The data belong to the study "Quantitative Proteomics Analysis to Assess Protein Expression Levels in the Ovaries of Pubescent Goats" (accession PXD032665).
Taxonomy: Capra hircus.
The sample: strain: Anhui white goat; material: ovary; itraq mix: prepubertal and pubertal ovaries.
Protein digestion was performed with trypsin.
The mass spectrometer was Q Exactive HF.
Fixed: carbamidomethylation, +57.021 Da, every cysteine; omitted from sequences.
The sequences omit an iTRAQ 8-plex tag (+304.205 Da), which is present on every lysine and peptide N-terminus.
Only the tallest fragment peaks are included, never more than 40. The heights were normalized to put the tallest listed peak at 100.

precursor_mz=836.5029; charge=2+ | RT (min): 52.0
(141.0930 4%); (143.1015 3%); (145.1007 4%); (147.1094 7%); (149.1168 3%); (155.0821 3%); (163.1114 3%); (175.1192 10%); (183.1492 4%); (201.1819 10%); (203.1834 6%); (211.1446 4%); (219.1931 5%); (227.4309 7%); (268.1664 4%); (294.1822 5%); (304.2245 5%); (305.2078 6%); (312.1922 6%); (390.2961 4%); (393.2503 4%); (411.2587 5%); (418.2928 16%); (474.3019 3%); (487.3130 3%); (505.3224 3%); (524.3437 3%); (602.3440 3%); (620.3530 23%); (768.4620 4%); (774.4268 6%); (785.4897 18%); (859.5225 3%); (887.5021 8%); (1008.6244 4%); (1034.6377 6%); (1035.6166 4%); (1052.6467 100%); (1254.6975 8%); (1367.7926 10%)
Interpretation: LSDPGIPITVLSR [confident]
Elemental formula: C68[13C]7H130N19[15N]O22
Calculated monoisotopic mass: 1670.9874 Da
Precursor error: +2.3 ppm
Matched intensity: 77%
Backbone bonds with an ion: 7 of 12
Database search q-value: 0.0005
From protein: Tyrosine-protein kinase (JAK1, A0A8C2QT82)
Organism: Capra hircus
Order not shown by the fragments: P4-G5, P7-T9, V10-S12
Assignments: 1052.65 is y10 | 620.35 is b3 | 785.49 is y7 | 418.29 is b1 | 175.12 is y1 | 887.50 is b6 | 1254.70 is y12 | 774.43 is b5 | 312.19 is internal-PIT | 1034.64 is y10-H2O | 411.26 is internal-PITV | 294.18 is internal-PIT-H2O | 393.25 is y7^2 | 268.17 is internal-PGI | 183.15 is internal-IP-CO | 768.46 is y7-NH3 | 211.14 is internal-IP | 390.30 is a1 | 1035.62 is y10-NH3 | 505.32 is b2 | 474.30 is y4 | 487.31 is b2-H2O | 602.34 is b3-H2O | 155.08 is internal-PG | 524.34 is internal-PITVL